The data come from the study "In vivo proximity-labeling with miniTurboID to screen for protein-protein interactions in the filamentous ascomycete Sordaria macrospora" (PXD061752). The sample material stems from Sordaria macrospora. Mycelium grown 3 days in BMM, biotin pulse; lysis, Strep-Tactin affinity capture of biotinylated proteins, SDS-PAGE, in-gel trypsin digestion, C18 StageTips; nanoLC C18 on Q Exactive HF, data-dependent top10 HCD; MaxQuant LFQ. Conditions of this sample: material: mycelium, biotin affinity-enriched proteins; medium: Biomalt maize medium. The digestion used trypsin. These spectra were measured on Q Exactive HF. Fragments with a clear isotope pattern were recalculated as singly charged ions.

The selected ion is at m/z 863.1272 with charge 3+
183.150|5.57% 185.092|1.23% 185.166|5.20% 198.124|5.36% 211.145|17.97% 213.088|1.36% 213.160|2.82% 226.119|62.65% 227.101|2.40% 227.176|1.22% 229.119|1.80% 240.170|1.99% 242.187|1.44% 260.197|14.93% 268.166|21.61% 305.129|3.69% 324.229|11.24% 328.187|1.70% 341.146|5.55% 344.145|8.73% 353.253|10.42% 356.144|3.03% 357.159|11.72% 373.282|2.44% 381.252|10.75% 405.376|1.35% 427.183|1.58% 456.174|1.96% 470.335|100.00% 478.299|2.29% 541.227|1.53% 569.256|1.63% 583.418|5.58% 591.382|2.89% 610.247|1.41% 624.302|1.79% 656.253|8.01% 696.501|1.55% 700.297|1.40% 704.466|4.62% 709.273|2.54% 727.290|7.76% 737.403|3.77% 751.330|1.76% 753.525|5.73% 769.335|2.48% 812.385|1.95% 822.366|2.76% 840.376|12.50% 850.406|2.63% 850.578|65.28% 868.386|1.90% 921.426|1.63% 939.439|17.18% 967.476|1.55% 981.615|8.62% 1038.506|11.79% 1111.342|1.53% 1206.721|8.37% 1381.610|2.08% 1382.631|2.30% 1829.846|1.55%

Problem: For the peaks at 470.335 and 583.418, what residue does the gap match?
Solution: Difference 113.083, in line with leucine or isoleucine (L/I) (residue mass 113.084).

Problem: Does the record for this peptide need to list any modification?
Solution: None to report.

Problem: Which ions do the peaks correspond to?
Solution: internal-IP-CO 183.150, internal-DP-CO 185.092, internal-IV-CO 185.166, internal-PQ-CO 198.124, internal-IP 211.145, internal-DP 213.088, internal-IV 213.160, internal-PQ 226.119, internal-PE 227.101, internal-LI 227.176, internal-DI 229.119, y2-H2O 242.187, y2 260.197, internal-PGL 268.166, internal-LIP 324.229, internal-DIV 328.187, internal-DPQ 341.146, internal-IDD 344.145, internal-PEE 356.144, internal-PQM 357.159, y3 373.282, internal-PGLI 381.252, b4 427.183, internal-DDPQ 456.174, y4 470.335, internal-PGLIP 478.299, b6 541.227, y5 583.418, y6 696.501, b8-H2O 709.273, b8 727.290, y7 753.525, a9 812.385, b9-H2O 822.366, b9 840.376, y8 850.578, b10-H2O 921.426, b10 939.439, y9 981.615, b11 1038.506, y11 1206.721

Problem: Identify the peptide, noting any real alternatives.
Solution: APEEGGADIVVIDDPQMPGLIPLIK
Est. probability: 0.98

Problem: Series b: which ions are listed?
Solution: b4, b6, b8, b9, b10 and b11.

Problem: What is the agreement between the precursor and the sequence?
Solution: Error in ppm: -0.7 (calculated m/z 863.1278).

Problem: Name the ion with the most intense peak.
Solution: At m/z 470.335 the ion is y4, which denotes the last 4 residues (PLIK), charge 1+.

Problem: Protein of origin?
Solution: Glycosyl transferase family 1 domain-containing protein (SMACR_05699, A0A8S8ZNX9), residues 498 to 522.